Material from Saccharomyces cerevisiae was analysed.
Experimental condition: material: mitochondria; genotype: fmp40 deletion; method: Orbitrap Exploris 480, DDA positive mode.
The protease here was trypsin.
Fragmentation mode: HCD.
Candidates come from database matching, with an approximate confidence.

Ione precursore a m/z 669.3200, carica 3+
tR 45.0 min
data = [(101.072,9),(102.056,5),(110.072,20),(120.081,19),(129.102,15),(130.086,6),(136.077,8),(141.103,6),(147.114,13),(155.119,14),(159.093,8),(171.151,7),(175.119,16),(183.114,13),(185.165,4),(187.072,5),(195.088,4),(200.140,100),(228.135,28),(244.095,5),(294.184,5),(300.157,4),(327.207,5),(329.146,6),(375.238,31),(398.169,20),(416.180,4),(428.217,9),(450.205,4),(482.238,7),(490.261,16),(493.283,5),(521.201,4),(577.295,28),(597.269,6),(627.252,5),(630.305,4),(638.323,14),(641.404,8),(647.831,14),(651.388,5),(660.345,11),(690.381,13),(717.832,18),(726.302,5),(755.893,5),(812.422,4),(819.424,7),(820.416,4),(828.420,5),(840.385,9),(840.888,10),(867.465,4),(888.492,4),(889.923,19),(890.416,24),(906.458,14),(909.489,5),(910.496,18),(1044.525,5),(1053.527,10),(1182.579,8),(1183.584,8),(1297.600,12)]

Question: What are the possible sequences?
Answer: NIVGSTHDEFSELSN(deam)SIR
Match confidence: 0.99

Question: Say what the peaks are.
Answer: 200.14 -> a2 | 375.24 -> y3 | 577.30 -> y5 | 228.14 -> b2 | 890.42 -> y16(2+) 13C | 110.07 -> imm H | 889.92 -> y16(2+) | 120.08 -> imm F | 717.83 -> y12(2+) | 175.12 -> y1 | 490.26 -> y4 | 906.46 -> y8 | 690.38 -> y6 | 1297.60 -> y11 | 840.89 -> y15(2+) 13C | 1053.53 -> y9 | 840.39 -> y15(2+) | 1183.58 -> y10 13C | 1182.58 -> y10 | 819.42 -> y7 | 102.06 -> imm E | 327.21 -> b3